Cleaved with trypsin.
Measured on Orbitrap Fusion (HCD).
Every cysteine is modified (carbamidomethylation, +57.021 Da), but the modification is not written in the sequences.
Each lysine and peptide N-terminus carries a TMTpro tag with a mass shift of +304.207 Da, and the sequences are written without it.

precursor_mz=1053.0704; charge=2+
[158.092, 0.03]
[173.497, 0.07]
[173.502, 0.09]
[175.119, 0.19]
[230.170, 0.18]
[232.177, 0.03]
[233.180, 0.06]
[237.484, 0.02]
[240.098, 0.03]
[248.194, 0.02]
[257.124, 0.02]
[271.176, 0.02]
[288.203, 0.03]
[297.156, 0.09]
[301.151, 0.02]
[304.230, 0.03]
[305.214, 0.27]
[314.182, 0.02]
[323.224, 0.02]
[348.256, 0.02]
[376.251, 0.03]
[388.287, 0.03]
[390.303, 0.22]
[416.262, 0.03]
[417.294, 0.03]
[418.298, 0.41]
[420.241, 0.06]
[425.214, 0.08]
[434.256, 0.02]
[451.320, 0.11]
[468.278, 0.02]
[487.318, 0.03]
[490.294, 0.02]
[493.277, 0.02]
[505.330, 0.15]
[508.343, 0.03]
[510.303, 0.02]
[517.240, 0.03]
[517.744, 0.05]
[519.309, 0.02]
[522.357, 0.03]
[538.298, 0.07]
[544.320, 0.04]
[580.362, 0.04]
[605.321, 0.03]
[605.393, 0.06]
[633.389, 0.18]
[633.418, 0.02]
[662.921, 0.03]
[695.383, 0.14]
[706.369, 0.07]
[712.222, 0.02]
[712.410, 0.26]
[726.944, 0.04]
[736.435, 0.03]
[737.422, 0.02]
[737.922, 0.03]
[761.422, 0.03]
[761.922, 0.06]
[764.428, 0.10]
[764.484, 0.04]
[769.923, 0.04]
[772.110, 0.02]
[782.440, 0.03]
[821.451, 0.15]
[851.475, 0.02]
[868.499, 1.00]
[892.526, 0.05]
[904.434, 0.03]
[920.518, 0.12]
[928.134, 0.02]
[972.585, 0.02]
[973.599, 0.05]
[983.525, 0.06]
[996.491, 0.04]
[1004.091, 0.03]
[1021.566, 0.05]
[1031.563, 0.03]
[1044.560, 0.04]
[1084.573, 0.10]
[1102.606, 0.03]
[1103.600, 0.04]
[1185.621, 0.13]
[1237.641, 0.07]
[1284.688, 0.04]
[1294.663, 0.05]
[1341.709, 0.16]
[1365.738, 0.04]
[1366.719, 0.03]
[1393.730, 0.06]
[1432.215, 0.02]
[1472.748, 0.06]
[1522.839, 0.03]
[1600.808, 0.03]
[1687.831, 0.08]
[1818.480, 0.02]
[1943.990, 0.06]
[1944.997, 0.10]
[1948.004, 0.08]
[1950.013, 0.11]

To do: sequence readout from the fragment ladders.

With m/z 1053.0704 and charge 2+, the precursor has a neutral mass of 2104.126 Da.

y series | from C-terminus | start H2O + H+ (19.018):
y1 175.119: +156.101 = R
y2 288.203: +113.084 = L/I
y3 416.262: +128.059 = Q
y4 544.320: +128.058 = Q
y6 712.410: +168.090 = possibly A + P
y 868.499: +156.089 = possibly R, or G + V
y 983.525: +115.026 = D
y 1084.573: +101.048 = T
y 1185.621: +101.048 = T
y 1284.688: +99.067 = V
y 1341.709: +57.021 = G
y 1472.748: +131.039 = M
y 1600.808: +128.060 = Q
y 1687.831: +87.023 = S
From the last y ion up to MH+: 417.30 = L/I with the terminal +304.21

From a start of one proton (1.007), the b ions read from the N-terminal end:
b1 418.298: +417.291 = L/I with the terminal +304.21
b2 505.330: +87.032 = S
b3 633.389: +128.059 = Q
b4 764.428: +131.039 = M
b5 821.451: +57.023 = G
b6 920.518: +99.067 = V
b7 1021.566: +101.048 = T
b9 1237.641: +216.075 = possibly D + T, or E + S
b10 1294.663: +57.022 = G
b11 1393.730: +99.067 = V

Reading, N- to C-terminus: LSQMGVTTDGV[168.090]QQLR (unresolved stretches are given as masses). L = Leu or Ile.

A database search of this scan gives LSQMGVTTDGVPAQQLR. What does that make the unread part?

PA accounts for the 168.090 gap (calc. 168.090).
Total: 2104.127 Da calculated, 2104.126 Da from the precursor.

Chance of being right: 99%
Assigned peaks: 158.092 is y(1)-NH3, 175.119 is y(1), 257.124 is internal QQ, 271.176 is y(2)-NH3, 288.203 is y(2), 297.156 is internal PAQ, 305.214 is intact tag, 390.303 is a(1), 416.262 is y(3), 418.298 is b(1), 425.214 is internal PAQQ, 487.318 is b(2)-H2O, 505.330 is b(2), 538.298 is internal PAQQL, 544.320 is y(4), 605.393 is a(3), 633.389 is b(3), 695.383 is y(6)-NH3, 712.410 is y(6), 736.435 is a(4), 764.428 is b(4), 821.451 is b(5), 851.475 is y(8)-NH3, 868.499 is y(8), 892.526 is a(6), 920.518 is b(6), 983.525 is y(9), 1021.566 is b(7), 1044.560 is precursor-NH3^2+, 1084.573 is y(10), 1185.621 is y(11), 1237.641 is b(9), 1284.688 is y(12), 1294.663 is b(10), 1341.709 is y(13), 1365.738 is a(11), 1393.730 is b(11), 1472.748 is y(14), 1600.808 is y(15), 1687.831 is y(16)